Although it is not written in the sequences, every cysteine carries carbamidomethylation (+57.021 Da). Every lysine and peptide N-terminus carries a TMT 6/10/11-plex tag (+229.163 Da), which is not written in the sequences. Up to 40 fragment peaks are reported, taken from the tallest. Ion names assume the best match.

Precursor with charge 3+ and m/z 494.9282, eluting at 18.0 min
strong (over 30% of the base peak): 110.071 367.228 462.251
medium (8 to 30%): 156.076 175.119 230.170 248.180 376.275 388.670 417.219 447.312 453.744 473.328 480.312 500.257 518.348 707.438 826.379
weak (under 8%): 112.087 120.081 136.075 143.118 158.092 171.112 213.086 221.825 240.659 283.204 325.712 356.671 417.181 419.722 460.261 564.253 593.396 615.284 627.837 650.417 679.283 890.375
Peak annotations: imm. H at 110.07, b1 at 367.23, b2 at 480.31, y1 at 175.12, intact tag at 230.17, y7²⁺ at 388.67, y4 at 417.22, b5 at 707.44, y5-CH4SO at 500.26, y9-CH4SO at 826.38, b3 at 593.40, b4 at 650.42, y6 at 679.28, y6-CH4SO at 615.28, y1-NH3 at 158.09, y5 at 564.25, int. LG at 171.11, y9 at 890.38, int. LG-CO at 143.12, imm. R-NH3 at 112.09, y7-CH4SO²⁺ at 356.67, b7²⁺ at 460.26, int. PD at 213.09, y8²⁺ at 417.18, b2²⁺ at 240.66, b4²⁺ at 325.71
Candidate peptides:
- HLLGGPDM(+15.99)GANR | firm
Formula: C59[13C]4H104N19[15N]O19S
Calculated mass: 1481.7612 Da
Precursor mass error: +1.1 ppm
Bond coverage: 9 of 11
Order not shown by the fragments: G9-N11

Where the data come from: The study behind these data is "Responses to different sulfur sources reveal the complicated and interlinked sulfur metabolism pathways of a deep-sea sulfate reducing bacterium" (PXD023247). The sample analysed here came from Oceanidesulfovibrio marinus. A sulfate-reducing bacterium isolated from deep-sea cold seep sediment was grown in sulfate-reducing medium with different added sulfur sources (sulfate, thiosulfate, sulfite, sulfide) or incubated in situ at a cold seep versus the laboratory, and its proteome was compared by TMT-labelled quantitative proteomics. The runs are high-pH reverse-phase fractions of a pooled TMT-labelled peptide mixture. Sample conditions: run type: fraction series; strain: CS1; material: cells. Proteolysis was carried out with trypsin. Instrument and fragmentation method: Q Exactive Plus, HCD.